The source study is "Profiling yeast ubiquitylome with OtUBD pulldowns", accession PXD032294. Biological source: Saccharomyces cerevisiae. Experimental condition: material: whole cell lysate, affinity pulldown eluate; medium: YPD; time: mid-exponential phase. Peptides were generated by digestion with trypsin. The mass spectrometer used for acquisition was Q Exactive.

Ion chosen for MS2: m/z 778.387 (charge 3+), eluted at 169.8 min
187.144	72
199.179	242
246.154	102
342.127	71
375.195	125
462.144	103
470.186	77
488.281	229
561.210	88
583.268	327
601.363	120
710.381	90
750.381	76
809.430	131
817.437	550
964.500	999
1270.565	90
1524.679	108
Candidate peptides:
* LLPEDQLPC(mmts)TNVFSEILEAR (0.90)
Modified residues: methylthio (MMTS) blocking on C9 | Share of listed intensity explained: 93% | Cleavages seen: 8 of 19 | Species: Saccharomyces cerevisiae
Fragment ions: 246.154 is y2 | 375.195 is y3 | 488.281 is y4 | 601.363 is y5 | 817.437 is y7 | 964.500 is y8 | 1524.679 is y13 | 809.430 is b7 | 1270.565 is b11 | 199.179 is a2 | 342.127 is int(PED) | 462.144 is int(PC(mmts)TN) | 470.186 is int(PEDQ) | 561.210 is int(PC(mmts)TNV) | 583.268 is int(PEDQL)